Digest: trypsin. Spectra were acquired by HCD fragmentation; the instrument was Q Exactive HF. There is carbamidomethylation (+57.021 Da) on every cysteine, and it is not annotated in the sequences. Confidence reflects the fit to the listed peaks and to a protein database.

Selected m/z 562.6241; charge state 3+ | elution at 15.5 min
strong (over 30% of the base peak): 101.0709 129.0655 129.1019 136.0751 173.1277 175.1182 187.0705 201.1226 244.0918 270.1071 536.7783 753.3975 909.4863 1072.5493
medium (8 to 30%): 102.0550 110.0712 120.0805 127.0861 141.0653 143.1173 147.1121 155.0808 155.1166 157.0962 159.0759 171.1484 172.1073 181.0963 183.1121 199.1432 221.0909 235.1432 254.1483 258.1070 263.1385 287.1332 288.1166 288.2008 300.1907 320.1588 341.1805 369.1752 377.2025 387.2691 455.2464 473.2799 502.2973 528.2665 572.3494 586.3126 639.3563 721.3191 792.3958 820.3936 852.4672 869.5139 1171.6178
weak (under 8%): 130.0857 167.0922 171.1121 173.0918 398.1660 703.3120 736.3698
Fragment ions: 175.1182 y1 +R, 288.2008 y2 +L, 387.2691 y3 +V, 502.2973 y4 +D, 639.3563 y5 +H, 753.3975 y6 +N, 377.2025 y6^2, 852.4672 y7 +V, 909.4863 y8 +G, 455.2464 y8^2, 1072.5493 y9 +Y, 536.7783 y9^2, 1171.6178 y10 +V, 586.3126 y10^2, 129.0655 b2 +GA, 244.0918 b3 +D, 736.3698 y6-NH3, 528.2665 y9-NH3^2, 398.1660 b5-H2O, 101.0709 a2, 129.1019 GV-CO internal, 155.0808 AT-H2O internal, 157.0962 GV internal, 159.0759 AD-CO internal, 171.1484 VV-CO internal, 173.0918 AT internal, 173.1277 TV-CO internal, 183.1121 TV-H2O internal, 187.0705 AD internal, 199.1432 VV internal, 201.1226 TV internal, 221.0909 YG internal, 235.1432 VY-CO internal, 258.1070 ADA internal, 263.1385 VY internal, 270.1071 DAT-H2O internal, 288.1166 DAT internal, 300.1907 TVV internal, 320.1588 VYG internal, 110.0712 immonium H, 136.0751 immonium Y
Plausible peptides:
1. GADATVVYGVNHDVLR (confidence 99%)
Chemical formula: C73H116N22O24
Precursor mass error: -1.7 ppm
Matched intensity: 83%
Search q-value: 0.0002
Precursor neutral mass: 1684.850 Da